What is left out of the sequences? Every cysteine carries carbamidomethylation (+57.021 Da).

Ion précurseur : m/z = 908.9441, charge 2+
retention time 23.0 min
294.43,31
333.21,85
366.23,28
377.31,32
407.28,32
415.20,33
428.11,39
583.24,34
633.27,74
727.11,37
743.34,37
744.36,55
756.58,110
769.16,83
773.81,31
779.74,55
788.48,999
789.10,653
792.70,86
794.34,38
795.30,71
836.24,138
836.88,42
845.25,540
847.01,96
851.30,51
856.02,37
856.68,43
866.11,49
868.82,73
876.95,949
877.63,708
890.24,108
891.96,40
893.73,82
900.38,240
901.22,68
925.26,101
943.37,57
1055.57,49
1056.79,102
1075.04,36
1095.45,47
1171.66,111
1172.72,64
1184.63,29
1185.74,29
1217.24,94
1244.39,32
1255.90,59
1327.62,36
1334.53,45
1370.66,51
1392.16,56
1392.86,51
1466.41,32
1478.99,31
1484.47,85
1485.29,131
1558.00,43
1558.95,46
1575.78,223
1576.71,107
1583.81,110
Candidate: KLPSGYVM(ox)YEANDVSK (99%)
PTMs: oxidation on M8 | Share of listed intensity explained: 36% | Backbone bonds with an ion: 9 of 15 | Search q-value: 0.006 | Precursor neutral mass: 1815.874 Da
Marked peaks: 333.21 -> y3 | 633.27 -> y6 | 744.36 -> y7-18 | 788.48 -> y14(2+) | 792.70 -> b14(2+) | 845.25 -> y15(2+) | 925.26 -> y8 | 1055.57 -> b9 | 1171.66 -> y10 | 1172.72 -> y10 isotope | 1184.63 -> b10 | 1334.53 -> y11 | 1484.47 -> b13 | 1575.78 -> y14 | 1576.71 -> y14 isotope | 1583.81 -> b14

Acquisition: Shotgun metaproteomics and 16S rRNA gene sequencing were used to identify pathways and key microorganisms in anaerobic conversion of long-chain fatty acids by bioreactor sludge communities. Communities degrading saturated (stearate) and unsaturated (oleate) fatty acids were compared; this dataset holds gel fractions of the oleate-grown sludge. The sample: organism: bioreactor sludge microbial community; material: anaerobic bioreactor sludge; treatment: oleate (C18:1); medium: oleate; extract: SDS-PAGE gel fraction, trypsin digest; method: nanoLC-MS/MS, LTQ-Orbitrap. Digestion protease: trypsin. Fragment ions were generated by CID. Fragment m/z values are accurate only to about 0.5.